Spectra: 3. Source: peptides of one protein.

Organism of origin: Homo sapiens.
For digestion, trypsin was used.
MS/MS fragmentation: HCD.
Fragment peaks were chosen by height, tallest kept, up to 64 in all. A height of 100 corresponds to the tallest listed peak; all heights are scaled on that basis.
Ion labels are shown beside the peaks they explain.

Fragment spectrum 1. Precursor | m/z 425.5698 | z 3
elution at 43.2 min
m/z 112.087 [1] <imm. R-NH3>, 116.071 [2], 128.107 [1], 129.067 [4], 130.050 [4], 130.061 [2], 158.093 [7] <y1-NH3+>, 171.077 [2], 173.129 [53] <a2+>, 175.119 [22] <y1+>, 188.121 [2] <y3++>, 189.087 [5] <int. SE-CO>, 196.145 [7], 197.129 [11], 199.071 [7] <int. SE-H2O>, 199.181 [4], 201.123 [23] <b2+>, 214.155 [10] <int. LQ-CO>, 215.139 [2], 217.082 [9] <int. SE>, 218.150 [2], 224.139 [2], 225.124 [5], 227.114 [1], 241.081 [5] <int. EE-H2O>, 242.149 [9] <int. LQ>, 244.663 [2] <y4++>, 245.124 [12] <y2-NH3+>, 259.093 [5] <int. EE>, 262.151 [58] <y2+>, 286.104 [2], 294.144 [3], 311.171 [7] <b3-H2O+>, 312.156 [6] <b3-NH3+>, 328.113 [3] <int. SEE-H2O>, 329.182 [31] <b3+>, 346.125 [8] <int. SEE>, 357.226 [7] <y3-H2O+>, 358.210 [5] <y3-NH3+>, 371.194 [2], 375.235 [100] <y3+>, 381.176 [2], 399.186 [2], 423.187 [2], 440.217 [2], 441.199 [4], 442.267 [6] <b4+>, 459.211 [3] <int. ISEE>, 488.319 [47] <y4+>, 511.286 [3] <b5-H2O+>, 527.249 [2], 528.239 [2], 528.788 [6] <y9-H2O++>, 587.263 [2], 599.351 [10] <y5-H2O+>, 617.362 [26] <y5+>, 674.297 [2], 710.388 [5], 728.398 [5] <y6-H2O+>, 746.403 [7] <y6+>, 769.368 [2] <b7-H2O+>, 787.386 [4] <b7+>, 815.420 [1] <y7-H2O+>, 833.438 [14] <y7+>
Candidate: SLQISEELLSR (almost certain, 99%)

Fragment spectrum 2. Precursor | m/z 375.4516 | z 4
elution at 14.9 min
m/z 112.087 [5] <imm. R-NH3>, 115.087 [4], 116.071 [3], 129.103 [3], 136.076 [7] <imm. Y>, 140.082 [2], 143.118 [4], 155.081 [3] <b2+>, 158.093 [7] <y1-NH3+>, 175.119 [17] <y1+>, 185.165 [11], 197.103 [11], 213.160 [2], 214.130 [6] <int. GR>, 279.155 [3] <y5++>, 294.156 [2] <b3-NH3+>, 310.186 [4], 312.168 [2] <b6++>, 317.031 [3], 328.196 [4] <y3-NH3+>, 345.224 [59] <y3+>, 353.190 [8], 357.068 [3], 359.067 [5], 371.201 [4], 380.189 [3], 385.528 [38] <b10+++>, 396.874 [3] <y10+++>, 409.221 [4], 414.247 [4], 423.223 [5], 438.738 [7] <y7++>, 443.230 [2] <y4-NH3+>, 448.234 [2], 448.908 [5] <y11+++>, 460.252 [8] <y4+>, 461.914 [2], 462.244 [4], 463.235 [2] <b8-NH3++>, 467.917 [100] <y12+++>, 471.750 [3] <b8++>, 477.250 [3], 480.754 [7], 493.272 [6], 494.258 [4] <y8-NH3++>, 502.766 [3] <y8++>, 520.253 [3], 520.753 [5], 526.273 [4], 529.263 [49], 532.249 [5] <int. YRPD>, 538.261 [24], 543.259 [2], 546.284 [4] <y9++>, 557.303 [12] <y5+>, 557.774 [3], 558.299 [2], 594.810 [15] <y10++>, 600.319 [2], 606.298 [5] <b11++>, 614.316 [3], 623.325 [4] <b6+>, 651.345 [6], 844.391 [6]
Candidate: PGRPSQYRPDGLR (almost certain, 99%)

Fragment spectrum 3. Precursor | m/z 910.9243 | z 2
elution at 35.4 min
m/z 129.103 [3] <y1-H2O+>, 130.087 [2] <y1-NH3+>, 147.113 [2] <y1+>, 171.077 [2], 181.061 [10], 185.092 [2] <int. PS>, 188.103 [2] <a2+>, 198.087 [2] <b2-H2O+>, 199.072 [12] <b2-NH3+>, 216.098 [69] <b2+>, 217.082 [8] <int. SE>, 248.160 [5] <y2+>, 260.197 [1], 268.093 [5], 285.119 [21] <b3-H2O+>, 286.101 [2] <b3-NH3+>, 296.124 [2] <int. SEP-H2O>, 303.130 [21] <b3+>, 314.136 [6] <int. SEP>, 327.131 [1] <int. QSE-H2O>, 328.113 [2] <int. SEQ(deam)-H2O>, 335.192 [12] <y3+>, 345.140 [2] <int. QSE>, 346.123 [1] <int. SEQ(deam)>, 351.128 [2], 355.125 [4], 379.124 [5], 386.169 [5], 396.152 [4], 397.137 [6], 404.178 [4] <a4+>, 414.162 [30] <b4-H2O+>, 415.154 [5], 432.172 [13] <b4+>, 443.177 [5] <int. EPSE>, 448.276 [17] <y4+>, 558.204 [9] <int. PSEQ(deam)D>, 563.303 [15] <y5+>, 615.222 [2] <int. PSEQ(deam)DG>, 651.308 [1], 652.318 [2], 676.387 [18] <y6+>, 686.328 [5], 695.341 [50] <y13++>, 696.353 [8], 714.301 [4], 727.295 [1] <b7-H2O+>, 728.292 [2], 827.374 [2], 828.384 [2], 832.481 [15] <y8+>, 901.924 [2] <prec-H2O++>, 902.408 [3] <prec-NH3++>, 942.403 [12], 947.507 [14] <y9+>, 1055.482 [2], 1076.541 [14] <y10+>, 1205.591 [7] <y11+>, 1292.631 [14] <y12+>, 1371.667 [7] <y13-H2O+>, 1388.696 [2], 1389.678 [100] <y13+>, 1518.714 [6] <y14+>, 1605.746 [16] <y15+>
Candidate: SQSEPSEQ(deam)DGVLDLSTK (almost certain, 99%)

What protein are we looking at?
Ligand-dependent corepressor (LCOR, Q96JN0).

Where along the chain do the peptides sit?
SQSEPSEQDGVLDLSTK (72-88), PGRPSQYRPDGLR (113-125), SLQISEELLSR (156-166).

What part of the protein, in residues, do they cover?
Of 433 residues, they cover 41 (9%).